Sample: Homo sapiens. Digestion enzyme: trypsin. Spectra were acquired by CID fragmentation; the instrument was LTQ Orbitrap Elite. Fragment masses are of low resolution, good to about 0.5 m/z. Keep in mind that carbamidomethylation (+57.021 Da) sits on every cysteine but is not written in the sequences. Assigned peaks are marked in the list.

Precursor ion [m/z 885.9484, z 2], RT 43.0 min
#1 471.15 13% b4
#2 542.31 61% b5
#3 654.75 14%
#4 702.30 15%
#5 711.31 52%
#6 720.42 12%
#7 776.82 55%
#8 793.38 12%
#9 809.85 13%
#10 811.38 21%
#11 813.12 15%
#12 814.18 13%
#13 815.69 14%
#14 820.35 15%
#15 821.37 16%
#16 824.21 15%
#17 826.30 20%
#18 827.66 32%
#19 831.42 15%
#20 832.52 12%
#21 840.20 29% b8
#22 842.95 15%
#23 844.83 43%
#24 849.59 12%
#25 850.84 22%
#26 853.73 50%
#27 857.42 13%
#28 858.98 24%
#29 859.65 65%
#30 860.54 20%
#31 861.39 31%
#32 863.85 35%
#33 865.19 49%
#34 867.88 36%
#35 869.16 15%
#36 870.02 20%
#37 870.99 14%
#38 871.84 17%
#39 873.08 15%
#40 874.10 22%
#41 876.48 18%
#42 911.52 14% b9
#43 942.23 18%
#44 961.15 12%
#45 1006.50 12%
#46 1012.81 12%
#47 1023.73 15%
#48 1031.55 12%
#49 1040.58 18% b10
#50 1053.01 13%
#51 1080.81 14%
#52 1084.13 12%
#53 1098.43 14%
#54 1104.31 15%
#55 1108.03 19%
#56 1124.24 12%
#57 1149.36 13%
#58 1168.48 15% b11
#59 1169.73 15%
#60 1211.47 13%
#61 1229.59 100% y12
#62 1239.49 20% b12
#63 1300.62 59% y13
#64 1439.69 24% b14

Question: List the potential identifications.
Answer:
1. NQDLAPNSAEQASILSL [99%]

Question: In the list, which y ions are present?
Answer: y12 and y13.

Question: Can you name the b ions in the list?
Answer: b4, b5, b8, b9, b10, b11, b12 and b14.

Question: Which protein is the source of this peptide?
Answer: Interleukin enhancer-binding factor 2 (ILF2, Q12905), residues 61 to 77.